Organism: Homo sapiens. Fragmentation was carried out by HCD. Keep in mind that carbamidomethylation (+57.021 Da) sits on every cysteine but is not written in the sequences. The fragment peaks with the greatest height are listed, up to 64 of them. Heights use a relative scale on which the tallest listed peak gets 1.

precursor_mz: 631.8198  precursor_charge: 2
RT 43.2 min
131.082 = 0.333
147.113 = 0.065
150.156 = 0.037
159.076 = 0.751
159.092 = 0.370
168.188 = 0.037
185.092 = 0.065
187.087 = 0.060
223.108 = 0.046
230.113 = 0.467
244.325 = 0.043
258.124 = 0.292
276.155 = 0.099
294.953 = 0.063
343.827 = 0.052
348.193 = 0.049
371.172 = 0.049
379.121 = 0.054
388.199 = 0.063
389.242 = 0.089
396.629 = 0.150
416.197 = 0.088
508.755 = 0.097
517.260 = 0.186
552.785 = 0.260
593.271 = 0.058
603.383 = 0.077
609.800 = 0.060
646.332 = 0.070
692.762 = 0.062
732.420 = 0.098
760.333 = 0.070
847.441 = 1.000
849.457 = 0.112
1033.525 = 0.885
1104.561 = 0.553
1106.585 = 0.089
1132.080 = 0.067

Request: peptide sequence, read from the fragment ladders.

Precursor m/z 631.8198 at 2+ works out to 1261.625 Da neutral mass.

Start at 19.018 (water plus a proton) and follow the y series from the C-terminus:
y1 147.113: +128.095 = K
y2 276.155: +129.042 = E
y3 389.242: +113.087 = L/I
y5 603.383: +214.141 = possibly L/I + T (order not shown)
y6 732.420: +129.037 = E
y7 847.441: +115.021 = D
y8 1033.525: +186.084 = W
y9 1104.561: +71.036 = A
Beyond the last y ion, up to the whole peptide (MH+): 158.07 = possibly A + S, or G + T (order not shown)

b fragments, read from the N-terminus, starting with one proton (1.007):
b2 159.076: +158.069 = possibly A + S, or G + T (order not shown)
b3 230.113: +71.037 = A
b4 416.197: +186.084 = W

From these steps alone: (158.069 Da)AWDE(214.141 Da)LEK. L = Leu or Ile.

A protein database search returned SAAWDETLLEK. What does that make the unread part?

The gap of 158.069 is SA, calculated 158.069.
The gap of 214.141 is TL, calculated 214.132.
Whole peptide: calculated 1261.619 Da, measured 1261.625.

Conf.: 99%
Interpreted peaks: 131.08 [a2], 147.11 [y1], 159.08 [b2], 159.09 [imm. W], 230.11 [b3], 258.12 [AW internal], 276.16 [y2], 388.20 [a4], 389.24 [y3], 416.20 [b4], 508.76 [y8-NH3^2+], 517.26 [y8^2+], 552.79 [y9^2+], 603.38 [y5], 732.42 [y6], 847.44 [y7], 1033.53 [y8], 1104.56 [y9]